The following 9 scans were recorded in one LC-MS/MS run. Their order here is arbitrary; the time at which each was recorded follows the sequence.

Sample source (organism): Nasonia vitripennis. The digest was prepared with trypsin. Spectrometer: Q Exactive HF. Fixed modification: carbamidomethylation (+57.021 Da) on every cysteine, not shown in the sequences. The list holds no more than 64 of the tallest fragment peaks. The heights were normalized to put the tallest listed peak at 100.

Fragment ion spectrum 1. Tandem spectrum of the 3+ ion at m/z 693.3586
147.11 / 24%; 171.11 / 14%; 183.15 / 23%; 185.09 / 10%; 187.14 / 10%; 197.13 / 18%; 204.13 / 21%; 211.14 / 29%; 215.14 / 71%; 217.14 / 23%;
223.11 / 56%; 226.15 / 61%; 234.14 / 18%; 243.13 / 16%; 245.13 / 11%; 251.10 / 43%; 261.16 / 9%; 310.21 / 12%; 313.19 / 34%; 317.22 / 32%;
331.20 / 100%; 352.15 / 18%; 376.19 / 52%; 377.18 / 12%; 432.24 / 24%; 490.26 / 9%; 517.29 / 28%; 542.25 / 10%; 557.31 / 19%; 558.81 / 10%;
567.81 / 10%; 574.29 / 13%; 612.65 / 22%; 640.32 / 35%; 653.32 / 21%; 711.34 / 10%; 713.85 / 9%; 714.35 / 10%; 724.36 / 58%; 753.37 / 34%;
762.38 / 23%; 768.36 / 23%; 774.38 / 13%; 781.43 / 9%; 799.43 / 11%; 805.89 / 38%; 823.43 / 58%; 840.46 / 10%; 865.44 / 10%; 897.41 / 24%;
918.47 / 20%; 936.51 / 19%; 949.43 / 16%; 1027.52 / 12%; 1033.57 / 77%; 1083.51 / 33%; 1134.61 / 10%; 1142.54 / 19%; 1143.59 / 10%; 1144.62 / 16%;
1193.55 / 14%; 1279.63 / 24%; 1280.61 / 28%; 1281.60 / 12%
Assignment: EIPKSPFPVSVEGHAGDPSK
P(correct): 99%
Labelled peaks:
ion	m/z
y1	147.11
y2	234.14
y3	331.20
y6	574.29
y7	711.34
y8	768.36
y9	897.41
y11	1083.51
y11++	542.25
y13	1279.63
y13++	640.32
y14++	713.85
y15++	762.38
y16++	805.89
y18++	918.47
y18+++	612.65
b2	243.13
b7	799.43
y3-H2O	313.19
y15-H2O++	753.37
b7-H2O	781.43
a2	215.14
PKSPF internal	557.31
y14++ iso1	714.35
Retention time: 47.4 min

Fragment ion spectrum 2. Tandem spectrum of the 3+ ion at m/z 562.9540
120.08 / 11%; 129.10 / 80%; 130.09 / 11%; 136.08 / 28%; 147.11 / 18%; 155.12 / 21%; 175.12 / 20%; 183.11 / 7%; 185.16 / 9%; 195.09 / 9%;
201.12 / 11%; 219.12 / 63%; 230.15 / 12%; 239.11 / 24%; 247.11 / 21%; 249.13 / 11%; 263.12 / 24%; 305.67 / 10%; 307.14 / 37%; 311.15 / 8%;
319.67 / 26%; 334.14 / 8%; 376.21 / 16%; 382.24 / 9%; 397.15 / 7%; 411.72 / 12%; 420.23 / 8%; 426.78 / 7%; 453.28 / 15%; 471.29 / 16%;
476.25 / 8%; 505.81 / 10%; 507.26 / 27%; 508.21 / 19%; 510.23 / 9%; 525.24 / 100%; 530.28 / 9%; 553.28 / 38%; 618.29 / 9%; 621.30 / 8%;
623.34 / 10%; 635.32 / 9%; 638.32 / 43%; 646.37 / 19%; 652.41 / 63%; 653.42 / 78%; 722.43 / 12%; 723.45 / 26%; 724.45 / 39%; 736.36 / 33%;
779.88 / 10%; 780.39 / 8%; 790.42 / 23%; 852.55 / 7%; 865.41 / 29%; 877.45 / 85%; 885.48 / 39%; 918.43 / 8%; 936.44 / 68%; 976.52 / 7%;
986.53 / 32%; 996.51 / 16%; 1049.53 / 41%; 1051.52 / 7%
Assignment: KDGSHILAETQSLCK
P(correct): 99%
Labelled peaks:
ion	m/z
y1	147.11
y2	307.14
y3	420.23
y4	507.26
y5	635.32
y6	736.36
y7	865.41
y8	936.44
y9	1049.53
y14++	779.88
b5	525.24
b5++	263.12
b6	638.32
b6++	319.67
b7++	376.21
b8++	411.72
b9++	476.25
y1-H2O	129.10
y1-NH3	130.09
y5-NH3	618.29
y8-H2O	918.43
b5-NH3	508.21
b6-NH3	621.30
b6-NH3++	311.15
DGSH internal	397.15
Probably mixed in: M(ox)VSGSPQFVR [z=2] - y1 175.12, b2 247.11, b3 334.14, y5 646.37, y7 790.42, y8 877.45, y9 976.52
Retention time: 32.3 min

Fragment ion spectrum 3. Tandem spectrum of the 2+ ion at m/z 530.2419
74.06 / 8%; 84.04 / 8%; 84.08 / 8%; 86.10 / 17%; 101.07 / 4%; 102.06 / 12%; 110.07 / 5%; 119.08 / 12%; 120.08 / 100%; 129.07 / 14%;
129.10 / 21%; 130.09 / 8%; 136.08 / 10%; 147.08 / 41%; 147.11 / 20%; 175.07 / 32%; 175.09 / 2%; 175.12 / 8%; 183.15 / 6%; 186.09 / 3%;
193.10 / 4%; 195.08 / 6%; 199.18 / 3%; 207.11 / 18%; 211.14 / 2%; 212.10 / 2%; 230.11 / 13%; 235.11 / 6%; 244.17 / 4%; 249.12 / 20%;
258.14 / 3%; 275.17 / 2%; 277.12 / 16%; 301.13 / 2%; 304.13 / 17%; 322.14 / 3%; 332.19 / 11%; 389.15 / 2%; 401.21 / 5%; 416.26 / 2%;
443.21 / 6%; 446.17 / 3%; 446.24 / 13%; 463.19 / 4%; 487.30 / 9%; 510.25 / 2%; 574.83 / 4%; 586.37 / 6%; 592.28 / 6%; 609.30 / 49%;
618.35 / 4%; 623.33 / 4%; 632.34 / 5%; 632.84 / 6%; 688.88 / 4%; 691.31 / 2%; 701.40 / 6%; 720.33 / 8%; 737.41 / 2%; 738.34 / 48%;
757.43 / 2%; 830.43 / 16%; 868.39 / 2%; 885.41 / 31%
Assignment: SSFEYNGQK
P(correct): 99%
Labelled peaks:
ion	m/z
y1	147.11
y2	275.17
y3	332.19
y4	446.24
y5	609.30
y6	738.34
y7	885.41
y7++	443.21
b2	175.07
b3	322.14
y1-H2O	129.10
y1-NH3	130.09
y2-NH3	258.14
y5-NH3	592.28
y6-H2O	720.33
y7-NH3	868.39
b3-H2O	304.13
a2	147.08
SF-CO internal	207.11
SF internal	235.11
FE-CO internal	249.12
FE internal	277.12
YNGQ internal	463.19
immonium E-H2O	84.04
immonium K-NH3	84.08
immonium Q	101.07
immonium E	102.06
immonium F	120.08
immonium Y	136.08
Retention time: 23.8 min

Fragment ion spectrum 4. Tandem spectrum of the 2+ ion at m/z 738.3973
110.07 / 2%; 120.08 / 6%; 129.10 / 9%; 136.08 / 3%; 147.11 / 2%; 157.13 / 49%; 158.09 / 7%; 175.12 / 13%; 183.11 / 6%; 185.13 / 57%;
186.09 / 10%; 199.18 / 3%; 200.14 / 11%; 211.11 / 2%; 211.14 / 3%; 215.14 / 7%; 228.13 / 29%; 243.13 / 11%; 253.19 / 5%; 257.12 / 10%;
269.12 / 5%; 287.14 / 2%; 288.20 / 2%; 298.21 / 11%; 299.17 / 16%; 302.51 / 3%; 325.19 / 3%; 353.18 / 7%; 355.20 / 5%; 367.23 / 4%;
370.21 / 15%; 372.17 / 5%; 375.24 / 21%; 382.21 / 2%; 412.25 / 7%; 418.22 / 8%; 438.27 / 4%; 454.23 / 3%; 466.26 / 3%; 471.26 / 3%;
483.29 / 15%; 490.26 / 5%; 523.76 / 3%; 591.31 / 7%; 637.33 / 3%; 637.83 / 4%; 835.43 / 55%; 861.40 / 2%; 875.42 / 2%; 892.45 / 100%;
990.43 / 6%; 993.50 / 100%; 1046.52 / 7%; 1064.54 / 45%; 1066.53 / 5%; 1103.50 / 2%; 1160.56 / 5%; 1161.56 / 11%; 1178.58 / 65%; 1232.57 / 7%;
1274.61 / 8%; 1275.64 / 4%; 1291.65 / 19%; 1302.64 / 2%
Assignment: AIINATGPFTDSIR
P(correct): 99%
Labelled peaks:
ion	m/z
y1	175.12
y2	288.20
y3	375.24
y4	490.26
y5	591.31
y7	835.43
y7++	418.22
y8	892.45
y9	993.50
y10	1064.54
y11	1178.58
y12	1291.65
b2	185.13
b3	298.21
b4	412.25
b5	483.29
y1-NH3	158.09
y8-NH3	875.42
y10-H2O	1046.52
y10-H2O++	523.76
y11-H2O	1160.56
y12-H2O++	637.33
y12-NH3++	637.83
b5-NH3	466.26
a2	157.13
NA internal	186.09
IN-CO internal	200.14
IN internal	228.13
NAT-H2O internal	269.12
NAT internal	287.14
INA internal	299.17
immonium F	120.08
Probably mixed in: IEELEEEVEAER [z=2] - b2 243.13, b3 372.17, y7 861.40, y8 990.43, y10 1232.57
Retention time: 68.3 min

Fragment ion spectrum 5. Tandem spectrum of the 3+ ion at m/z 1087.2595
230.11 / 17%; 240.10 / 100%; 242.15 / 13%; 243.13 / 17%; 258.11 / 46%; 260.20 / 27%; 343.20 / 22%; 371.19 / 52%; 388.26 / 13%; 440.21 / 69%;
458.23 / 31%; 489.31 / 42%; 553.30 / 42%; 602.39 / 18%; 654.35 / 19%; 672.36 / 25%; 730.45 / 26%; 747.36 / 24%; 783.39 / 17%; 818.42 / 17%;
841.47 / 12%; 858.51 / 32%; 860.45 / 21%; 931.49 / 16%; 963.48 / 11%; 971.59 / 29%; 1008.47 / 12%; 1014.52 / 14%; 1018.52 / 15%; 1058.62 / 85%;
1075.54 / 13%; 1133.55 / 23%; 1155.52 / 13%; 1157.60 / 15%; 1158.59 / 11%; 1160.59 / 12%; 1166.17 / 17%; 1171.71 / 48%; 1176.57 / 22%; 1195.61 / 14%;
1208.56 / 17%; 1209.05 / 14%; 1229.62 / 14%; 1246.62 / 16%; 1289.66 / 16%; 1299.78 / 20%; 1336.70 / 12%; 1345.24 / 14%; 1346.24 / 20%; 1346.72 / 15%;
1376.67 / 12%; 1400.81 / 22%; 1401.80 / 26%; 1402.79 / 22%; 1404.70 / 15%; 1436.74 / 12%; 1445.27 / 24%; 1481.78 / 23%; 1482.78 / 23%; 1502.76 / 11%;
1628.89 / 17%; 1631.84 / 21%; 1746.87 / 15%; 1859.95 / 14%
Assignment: (ac)-SQISLTEQPHLQQVDLTQLSLQQLTQLK
P(correct): 99%
Labelled peaks:
ion	m/z
y2	260.20
y3	388.26
y4	489.31
y5	602.39
y6	730.45
y7	858.51
y8	971.59
y9	1058.62
y10	1171.71
y11	1299.78
y12	1400.81
y14	1628.89
y20++	1166.17
y23++	1345.24
y25++	1445.27
b2	258.11
b3	371.19
b4	458.23
b6	672.36
b12	1404.70
b14	1631.84
b15	1746.87
b16	1859.95
b25++	1436.74
y7-NH3	841.47
y23-NH3++	1336.70
b2-H2O	240.10
b4-H2O	440.21
b5-H2O	553.30
b6-H2O	654.35
b7-H2O	783.39
a2	230.11
a3	343.20
QI internal	242.15
y12 iso1	1401.80
Retention time: 86.5 min

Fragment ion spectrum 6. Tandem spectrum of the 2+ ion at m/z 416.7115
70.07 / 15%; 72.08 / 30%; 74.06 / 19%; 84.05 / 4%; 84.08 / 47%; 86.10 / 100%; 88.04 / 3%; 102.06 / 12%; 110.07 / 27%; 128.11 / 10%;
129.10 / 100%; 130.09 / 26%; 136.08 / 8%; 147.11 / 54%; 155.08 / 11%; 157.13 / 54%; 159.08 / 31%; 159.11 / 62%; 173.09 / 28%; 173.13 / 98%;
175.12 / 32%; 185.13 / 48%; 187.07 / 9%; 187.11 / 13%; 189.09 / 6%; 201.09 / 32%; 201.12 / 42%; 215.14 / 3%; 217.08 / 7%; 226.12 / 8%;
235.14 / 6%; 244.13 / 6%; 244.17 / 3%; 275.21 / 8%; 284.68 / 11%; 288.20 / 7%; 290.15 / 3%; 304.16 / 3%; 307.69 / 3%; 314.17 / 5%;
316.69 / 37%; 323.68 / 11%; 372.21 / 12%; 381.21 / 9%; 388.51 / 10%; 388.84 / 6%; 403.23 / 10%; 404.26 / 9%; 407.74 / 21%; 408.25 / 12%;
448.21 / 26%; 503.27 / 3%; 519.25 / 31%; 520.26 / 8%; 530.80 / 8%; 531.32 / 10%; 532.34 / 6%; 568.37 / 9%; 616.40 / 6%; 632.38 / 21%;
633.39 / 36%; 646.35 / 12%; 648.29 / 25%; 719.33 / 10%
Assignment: LAEAGSER
P(correct): 99%
Labelled peaks:
ion	m/z
y1	175.12
y2	304.16
y4	448.21
y5	519.25
y6	648.29
y7	719.33
b2	185.13
b3	314.17
a2	157.13
immonium E-H2O	84.05
immonium L/I	86.10
immonium E	102.06
Retention time: 10.1 min

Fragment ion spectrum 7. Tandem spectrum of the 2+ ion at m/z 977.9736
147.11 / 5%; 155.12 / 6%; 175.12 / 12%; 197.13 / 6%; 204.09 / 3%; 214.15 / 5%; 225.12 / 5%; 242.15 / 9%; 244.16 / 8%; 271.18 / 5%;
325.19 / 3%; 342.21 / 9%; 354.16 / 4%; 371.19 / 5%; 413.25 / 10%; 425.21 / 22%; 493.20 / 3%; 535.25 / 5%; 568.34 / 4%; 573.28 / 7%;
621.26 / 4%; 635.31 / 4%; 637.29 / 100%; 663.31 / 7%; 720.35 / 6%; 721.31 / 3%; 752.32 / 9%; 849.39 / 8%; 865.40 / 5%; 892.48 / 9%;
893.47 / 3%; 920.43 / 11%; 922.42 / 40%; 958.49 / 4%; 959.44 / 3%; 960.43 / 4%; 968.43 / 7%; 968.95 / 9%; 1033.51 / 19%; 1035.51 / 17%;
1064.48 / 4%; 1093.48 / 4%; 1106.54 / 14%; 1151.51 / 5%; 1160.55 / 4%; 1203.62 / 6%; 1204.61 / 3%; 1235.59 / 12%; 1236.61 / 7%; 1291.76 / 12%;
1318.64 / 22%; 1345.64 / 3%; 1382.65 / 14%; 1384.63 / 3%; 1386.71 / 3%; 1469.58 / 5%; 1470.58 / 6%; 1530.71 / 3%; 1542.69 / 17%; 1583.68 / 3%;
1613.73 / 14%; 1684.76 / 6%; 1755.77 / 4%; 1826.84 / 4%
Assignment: KAAAACFEAIGLDPDSYR
P(correct): 99%
Labelled peaks:
ion	m/z
y1	175.12
y3	425.21
y5	637.29
y6	752.32
y7	865.40
y8	922.42
y9	1035.51
y10	1106.54
y11	1235.59
y12	1382.65
y13	1542.69
y14	1613.73
y15	1684.76
y17	1826.84
b3	271.18
b4	342.21
b5	413.25
b6	573.28
b7	720.35
b8	849.39
b9	920.43
b10	1033.51
b12	1203.62
b13	1318.64
b15	1530.71
b4-NH3	325.19
Probably mixed in: QLELSCETQDDVDSWK [z=2] - y1 147.11, b2 242.15, b3 371.19, y4 535.25, y9 1093.48, y12 1469.58
Retention time: 63.0 min

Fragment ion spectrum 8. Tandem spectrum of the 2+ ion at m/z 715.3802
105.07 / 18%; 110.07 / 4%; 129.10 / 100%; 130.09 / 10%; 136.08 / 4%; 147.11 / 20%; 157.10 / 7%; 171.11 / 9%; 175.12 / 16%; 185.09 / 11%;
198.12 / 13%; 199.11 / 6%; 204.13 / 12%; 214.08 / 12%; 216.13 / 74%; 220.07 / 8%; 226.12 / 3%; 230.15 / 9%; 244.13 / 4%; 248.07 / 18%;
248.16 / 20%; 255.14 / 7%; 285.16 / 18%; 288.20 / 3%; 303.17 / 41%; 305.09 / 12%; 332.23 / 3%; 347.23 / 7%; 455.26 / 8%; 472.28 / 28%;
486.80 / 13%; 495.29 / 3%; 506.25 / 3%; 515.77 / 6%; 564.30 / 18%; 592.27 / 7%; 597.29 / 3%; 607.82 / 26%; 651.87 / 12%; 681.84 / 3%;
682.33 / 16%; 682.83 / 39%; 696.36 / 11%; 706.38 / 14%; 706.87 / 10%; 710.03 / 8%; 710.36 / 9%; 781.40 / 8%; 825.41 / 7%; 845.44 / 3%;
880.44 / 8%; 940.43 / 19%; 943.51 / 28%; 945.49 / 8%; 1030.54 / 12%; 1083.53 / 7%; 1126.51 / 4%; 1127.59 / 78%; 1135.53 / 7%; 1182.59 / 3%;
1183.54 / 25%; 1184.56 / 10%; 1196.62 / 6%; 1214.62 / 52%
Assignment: SKSPSPEQEIVTK
P(correct): 99%
Labelled peaks:
ion	m/z
y1	147.11
y2	248.16
y3	347.23
y8	943.51
y9	1030.54
y9++	515.77
y10	1127.59
y10++	564.30
y11	1214.62
y11++	607.82
b2	216.13
b3	303.17
b10	1083.53
b11	1182.59
y1-H2O	129.10
y1-NH3	130.09
y2-H2O	230.15
y11-H2O	1196.62
b2-H2O	198.12
b2-NH3	199.11
b3-H2O	285.16
parent-NH3++	706.87
SP-CO internal	157.10
SP internal	185.09
Probably mixed in: SCGWDESNYKGK [z=2] - y2 204.13, b2 248.07, b3 305.09, y3 332.23, y4 495.29, y7 825.41, y8 940.43, y9 1126.51, y10 1183.54
Retention time: 22.4 min

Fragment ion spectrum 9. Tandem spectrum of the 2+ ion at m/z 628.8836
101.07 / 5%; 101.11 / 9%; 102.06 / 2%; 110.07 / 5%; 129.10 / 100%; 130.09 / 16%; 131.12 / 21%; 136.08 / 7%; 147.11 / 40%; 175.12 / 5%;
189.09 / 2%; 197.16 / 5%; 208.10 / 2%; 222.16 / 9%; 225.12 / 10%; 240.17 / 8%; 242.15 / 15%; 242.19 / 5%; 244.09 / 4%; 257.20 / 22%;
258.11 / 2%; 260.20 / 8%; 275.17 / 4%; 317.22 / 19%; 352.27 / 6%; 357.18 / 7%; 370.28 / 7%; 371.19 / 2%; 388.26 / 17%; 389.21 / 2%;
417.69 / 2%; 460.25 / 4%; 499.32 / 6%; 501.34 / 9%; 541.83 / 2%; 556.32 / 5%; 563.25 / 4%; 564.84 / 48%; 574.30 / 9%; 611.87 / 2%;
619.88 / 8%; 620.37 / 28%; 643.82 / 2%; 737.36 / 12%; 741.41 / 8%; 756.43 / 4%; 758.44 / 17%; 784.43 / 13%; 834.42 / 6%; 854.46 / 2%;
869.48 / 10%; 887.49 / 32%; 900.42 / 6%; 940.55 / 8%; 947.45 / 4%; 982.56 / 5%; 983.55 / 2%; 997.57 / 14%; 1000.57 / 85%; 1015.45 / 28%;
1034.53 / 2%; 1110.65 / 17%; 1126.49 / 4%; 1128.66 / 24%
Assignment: KKLEQEIAGLK
P(correct): 99%
Labelled peaks:
ion	m/z
y1	147.11
y2	260.20
y3	317.22
y4	388.26
y5	501.34
y7	758.44
y8	887.49
y9	1000.57
y10	1128.66
y10++	564.84
b2	257.20
b3	370.28
b4	499.32
b6	756.43
b8	940.55
b9	997.57
b10	1110.65
y1-H2O	129.10
y1-NH3	130.09
y2-H2O	242.19
y7-NH3	741.41
y9-H2O	982.56
y9-NH3	983.55
y10-NH3++	556.32
b2-NH3	240.17
b3-H2O	352.27
a1	101.11
parent-H2O++	619.88
parent-NH3++	620.37
EQ internal	258.11
immonium Q	101.07
immonium E	102.06
Probably mixed in: LQDYYNANGAK [z=2] - b2 242.15, y3 275.17, b3 357.18, y4 389.21, y5 460.25, y6 574.30, y7 737.36, y8 900.42, y9 1015.45
Retention time: 28.1 min